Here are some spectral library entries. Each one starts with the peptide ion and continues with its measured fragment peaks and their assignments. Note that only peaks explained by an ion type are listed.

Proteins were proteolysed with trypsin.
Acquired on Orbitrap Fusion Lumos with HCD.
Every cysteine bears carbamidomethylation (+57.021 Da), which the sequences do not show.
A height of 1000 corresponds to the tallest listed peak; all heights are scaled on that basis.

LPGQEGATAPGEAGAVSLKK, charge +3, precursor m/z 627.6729
155.081, 180 int PG; 173.091, 81 int AT; 275.207, 95 y2+; 284.123, 424 int PGE; 351.728, 116 y7++; 355.161, 221 int APGE; 387.248, 118 y8++; 412.181, 140 int PGQE; 483.220, 95 int PGEAGA; 528.806, 1000 y11++;
540.237, 111 int PGQEGA; 564.323, 113 y12++; 574.394, 99 y5+; 582.287, 128 b6+; 589.981, 182 y19+++; 590.313, 229 y19+++ 13C; 621.668, 111 parent-H2O+++; 678.872, 106 y15++; 702.450, 588 y7+; 736.362, 188 b8-H2O+;
754.372, 234 b8+; 773.484, 346 y8+; 807.398, 173 b9-H2O+; 825.407, 778 b9+; 835.940, 178 y18++; 959.550, 359 y10+; 979.492, 124 b11+; 1056.605, 690 y11+; 1108.532, 138 b12+
Estimated confidence: 0.98

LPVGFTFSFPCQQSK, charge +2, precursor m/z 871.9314
147.112, 49 y1+; 169.133, 231 int PV-CO; 183.149, 286 a2+; 197.128, 97 int PV; 211.143, 293 b2+; 234.144, 116 y2+; 254.149, 220 int PVG; 258.090, 59 int PC; 292.200, 84 b3-H2O+; 310.212, 91 b3+;
344.192, 50 y3-H2O+; 362.203, 62 y3+; 367.233, 128 b4+; 386.148, 97 int PCQ; 401.218, 124 int PVGF; 473.234, 61 y4-NH3+; 486.308, 194 a5+; 490.261, 47 y4+; 502.265, 129 int PVGFT; 514.207, 83 int PCQQ;
514.301, 70 b5+; 597.337, 45 b6-H2O+; 601.240, 51 int PCQQS; 615.348, 54 b6+; 729.335, 84 y6-H2O+; 730.323, 58 y6-NH3+; 747.344, 1000 y6+; 815.389, 215 y14++; 894.414, 197 y7+; 981.443, 315 y8+;
996.514, 82 b9+; 1128.511, 279 y9+; 1229.558, 343 y10+; 1376.625, 112 y11+; 1433.648, 383 y12+; 1532.720, 168 y13+
Estimated confidence: 0.99

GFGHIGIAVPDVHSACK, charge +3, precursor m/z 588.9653
147.112, 254 y1+; 242.148, 109 int GIA; 301.639, 125 y5++; 351.174, 112 y6++; 399.175, 183 b4+; 457.213, 847 y8++; 465.212, 141 y4+; 512.261, 283 b5+; 602.271, 230 y5+; 682.362, 220 b7+;
701.338, 157 y6+; 735.393, 247 b8-H2O+; 753.403, 764 b8+; 816.363, 204 y7+; 852.472, 366 b9+; 913.418, 1000 y8+; 1064.550, 127 b11+
Estimated confidence: 0.99

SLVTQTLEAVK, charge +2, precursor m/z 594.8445
129.102, 347 y1-H2O+; 147.113, 188 y1+; 173.128, 1000 a2+; 201.123, 605 b2+; 246.181, 137 y2+; 660.392, 179 y6+; 788.449, 211 y7+; 889.498, 778 y8+; 988.565, 317 y9+
Estimated confidence: 0.99

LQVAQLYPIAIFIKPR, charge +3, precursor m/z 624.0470
200.103, 105 int AQ; 225.123, 168 b2-NH3+; 242.149, 583 b2+; 299.170, 136 int QVA; 313.186, 155 int AQL; 341.217, 97 b3+; 400.266, 88 y3+; 412.255, 117 b4+; 527.841, 246 y9++; 609.375, 159 y10++;
609.873, 187 y10++ 13C; 660.418, 236 y5+; 665.918, 107 y11++; 721.429, 96 y12-NH3++; 765.464, 153 y13++; 773.500, 122 y6+; 814.994, 86 y14++; 815.496, 102 y14++ 13C; 844.538, 109 y7+; 957.619, 111 y8+;
1054.674, 1000 y9+; 1217.735, 252 y10+
Estimated confidence: 0.99